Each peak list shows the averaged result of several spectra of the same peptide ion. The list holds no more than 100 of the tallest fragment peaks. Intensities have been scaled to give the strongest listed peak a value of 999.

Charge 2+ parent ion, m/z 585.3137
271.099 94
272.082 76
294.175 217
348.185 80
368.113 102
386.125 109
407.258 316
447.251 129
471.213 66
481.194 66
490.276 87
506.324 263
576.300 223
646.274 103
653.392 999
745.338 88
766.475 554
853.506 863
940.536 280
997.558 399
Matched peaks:
294.175 y2 +FK
407.258 y3 +L
506.324 y4 +V
653.392 y5 +F
766.475 y6 +I
853.506 y7 +S
940.536 y8 +S
997.558 y9 +G
490.276 y9-H2O++
386.125 b5-H2O
646.274 b7-H2O
745.338 b8-H2O
576.300 parent-H2O++
348.185 SIF internal
447.251 SIFV internal
Peptide matches:
1) GDGSSIFVLFK, probability 0.99
Chemical formula: C55H84N12O16 | Monoisotopic mass: 1168.6128 Da | Order not shown by the fragments: G1-D2, F10-K11

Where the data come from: The biological source of the sample is Zea mays. Fragmentation: CID.